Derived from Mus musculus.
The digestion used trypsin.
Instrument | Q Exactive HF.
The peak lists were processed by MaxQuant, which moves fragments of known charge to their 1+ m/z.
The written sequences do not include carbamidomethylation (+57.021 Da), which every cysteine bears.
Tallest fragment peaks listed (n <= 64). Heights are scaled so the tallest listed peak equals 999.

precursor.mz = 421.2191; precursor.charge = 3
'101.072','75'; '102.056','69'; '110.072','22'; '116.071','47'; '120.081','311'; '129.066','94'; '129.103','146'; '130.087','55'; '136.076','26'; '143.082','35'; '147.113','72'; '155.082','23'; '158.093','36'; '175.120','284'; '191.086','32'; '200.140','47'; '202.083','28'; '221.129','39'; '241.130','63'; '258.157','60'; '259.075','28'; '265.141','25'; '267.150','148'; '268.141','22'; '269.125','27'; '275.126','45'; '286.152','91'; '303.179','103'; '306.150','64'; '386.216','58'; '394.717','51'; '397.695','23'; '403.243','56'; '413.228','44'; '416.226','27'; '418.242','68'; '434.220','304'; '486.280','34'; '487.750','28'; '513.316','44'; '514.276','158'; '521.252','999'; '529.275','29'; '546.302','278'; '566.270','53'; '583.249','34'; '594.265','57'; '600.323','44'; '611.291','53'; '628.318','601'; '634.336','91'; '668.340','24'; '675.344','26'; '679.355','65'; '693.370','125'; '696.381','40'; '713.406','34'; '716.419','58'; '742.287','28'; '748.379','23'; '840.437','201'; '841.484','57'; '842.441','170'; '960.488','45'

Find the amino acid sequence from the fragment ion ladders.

Taking the precursor at m/z 421.2191 with its charge of 3+, we get a neutral mass of 1260.635 Da.

y ladder, read from the C-terminal end, beginning with water plus a proton (19.018):
y1 175.120: +156.102 = R
y2 303.179: +128.059 = Q
y3 434.220: +131.041 = M
y4 521.252: +87.032 = S
y5 634.336: +113.084 = L/I
y6 748.379: +114.043 = N
Going from the last y ion to the whole peptide (MH+): 513.26 = a gap, not read here

From the N-terminus, the b series, with one proton (1.007) as its origin:
b2 258.157: +257.150 = a gap that could be E + K, or R + T
b3 386.216: +128.059 = Q
b4 514.276: +128.060 = Q
b5 628.318: +114.042 = N

Sequence with mass gaps: (257.150 Da)QQNLSMQR. L = Leu or Ile.

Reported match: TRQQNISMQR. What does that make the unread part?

TR weighs 257.149, for the gap of 257.150.
Whole peptide: calculated 1260.636 Da, measured 1260.635.

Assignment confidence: 0.99
Peak annotations:
- y1, 175.12
- y2, 303.18
- y3, 434.22
- y4, 521.25
- y5, 634.34
- y6, 748.38
- b2, 258.16
- b3, 386.22
- b4, 514.28
- b5, 628.32
- y1-17, 158.09
- y2-17, 286.15
- b2-17, 241.13
- b5-17, 611.29
- b5-17^2+, 306.15
- a4, 486.28
- a5, 600.32
- internal-RQQ, 413.23
- immonium Q, 101.07